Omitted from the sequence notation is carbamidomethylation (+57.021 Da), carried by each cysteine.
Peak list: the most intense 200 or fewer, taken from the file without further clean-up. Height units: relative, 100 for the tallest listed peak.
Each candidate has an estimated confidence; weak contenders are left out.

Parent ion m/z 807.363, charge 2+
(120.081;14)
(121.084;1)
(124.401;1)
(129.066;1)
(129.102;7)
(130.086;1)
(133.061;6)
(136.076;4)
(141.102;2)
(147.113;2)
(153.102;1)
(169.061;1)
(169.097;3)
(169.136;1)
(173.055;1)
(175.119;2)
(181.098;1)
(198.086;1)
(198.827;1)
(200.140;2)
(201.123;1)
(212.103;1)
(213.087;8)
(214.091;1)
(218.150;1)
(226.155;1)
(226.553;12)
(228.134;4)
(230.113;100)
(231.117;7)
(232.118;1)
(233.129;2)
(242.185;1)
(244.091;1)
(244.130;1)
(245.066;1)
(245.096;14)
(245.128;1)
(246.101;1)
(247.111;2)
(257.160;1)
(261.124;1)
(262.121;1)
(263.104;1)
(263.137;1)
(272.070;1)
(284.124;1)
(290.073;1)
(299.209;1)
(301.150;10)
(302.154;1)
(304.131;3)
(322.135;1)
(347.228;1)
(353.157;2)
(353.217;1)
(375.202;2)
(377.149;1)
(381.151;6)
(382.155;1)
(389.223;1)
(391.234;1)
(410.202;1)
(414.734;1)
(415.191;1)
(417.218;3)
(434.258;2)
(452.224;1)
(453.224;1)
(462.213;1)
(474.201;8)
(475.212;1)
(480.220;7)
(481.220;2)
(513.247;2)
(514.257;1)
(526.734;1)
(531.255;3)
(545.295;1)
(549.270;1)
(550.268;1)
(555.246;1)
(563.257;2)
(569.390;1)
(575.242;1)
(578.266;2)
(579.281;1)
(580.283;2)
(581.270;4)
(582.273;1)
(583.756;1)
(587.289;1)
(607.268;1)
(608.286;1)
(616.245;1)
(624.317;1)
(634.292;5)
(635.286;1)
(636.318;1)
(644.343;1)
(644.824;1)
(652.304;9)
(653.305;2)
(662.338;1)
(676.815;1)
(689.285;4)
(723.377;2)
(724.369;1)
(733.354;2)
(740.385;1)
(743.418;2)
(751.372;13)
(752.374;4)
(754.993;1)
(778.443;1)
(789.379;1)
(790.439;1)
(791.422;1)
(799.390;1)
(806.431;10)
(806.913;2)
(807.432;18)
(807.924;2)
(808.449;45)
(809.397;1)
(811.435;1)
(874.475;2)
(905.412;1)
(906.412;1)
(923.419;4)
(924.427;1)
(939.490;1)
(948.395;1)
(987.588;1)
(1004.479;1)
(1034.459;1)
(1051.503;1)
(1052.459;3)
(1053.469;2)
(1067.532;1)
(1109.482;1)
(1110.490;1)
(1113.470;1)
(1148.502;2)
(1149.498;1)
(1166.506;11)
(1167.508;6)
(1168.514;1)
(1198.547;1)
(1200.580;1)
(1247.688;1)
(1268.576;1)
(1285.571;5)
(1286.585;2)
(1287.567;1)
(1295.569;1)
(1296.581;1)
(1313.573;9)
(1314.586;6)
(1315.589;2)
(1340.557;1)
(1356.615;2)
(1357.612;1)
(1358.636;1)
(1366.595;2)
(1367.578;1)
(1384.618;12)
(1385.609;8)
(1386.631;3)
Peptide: DAGHVTAVGDEGGFAPN
Conf.: 99%
Calculated mass: 1612.7118 Da; Explained intensity: 59%; Bonds covered: 13 of 16; Termini: one end was not made by the enzyme
Matched peaks: 120.081 is imm(F) | 121.084 is imm(F) iso1 | 129.066 is internal AG | 133.061 is y1 | 141.102 is internal AP-CO | 169.061 is b2-H2O | 169.097 is internal AP | 173.055 is internal GD | 201.123 is internal VT | 212.103 is y2-H2O | 213.087 is y2-NH3 | 214.091 is y2-NH3 iso1 | 228.134 is internal AVG | 230.113 is y2 | 231.117 is y2 iso1 | 232.118 is y2 iso2 | 244.091 is b3 | 262.121 is internal GGF | 284.124 is y3-NH3 | 301.150 is y3 | 302.154 is y3 iso1 | 353.157 is a4 | 381.151 is b4 | 382.155 is b4 iso1 | 452.224 is a5 | 453.224 is a5 iso1 | 462.213 is b10++ | 480.220 is b5 | 481.220 is b5 iso1 | 526.734 is b11++ | 555.246 is b12++ | 563.257 is b6-H2O | 581.270 is b6 | 582.273 is b6 iso1 | 583.756 is b13++ | 634.292 is b7-H2O | 652.304 is b7 | 653.305 is b7 iso1 | 676.815 is y14-H2O++ | 723.377 is a8 | 751.372 is b8 | 752.374 is b8 iso1 | 905.412 is b10-H2O | 906.412 is b10-H2O iso1 | 923.419 is b10 | 924.427 is b10 iso1 | 1034.459 is b11-H2O | 1052.459 is b11 | 1053.469 is b11 iso1 | 1109.482 is b12 | 1110.490 is b12 iso1 | 1148.502 is b13-H2O | 1149.498 is b13-H2O iso1 | 1166.506 is b13 | 1167.508 is b13 iso1 | 1168.514 is b13 iso2 | 1285.571 is a14 | 1286.585 is a14 iso1 | 1295.569 is b14-H2O | 1296.581 is b14-H2O iso1 | 1313.573 is b14 | 1314.586 is b14 iso1 | 1315.589 is b14 iso2 | 1356.615 is a15 | 1357.612 is a15 iso1 | 1366.595 is b15-H2O | 1384.618 is b15 | 1385.609 is b15 iso1

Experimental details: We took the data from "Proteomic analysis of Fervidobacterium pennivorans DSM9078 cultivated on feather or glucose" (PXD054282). This sample is of Fervidobacterium pennivorans DSM 9078 origin. The sample: strain: DSM 9078; genome: CP003260. The peptides result from digestion with trypsin. Measurements were performed with Orbitrap Exploris 480 as the instrument.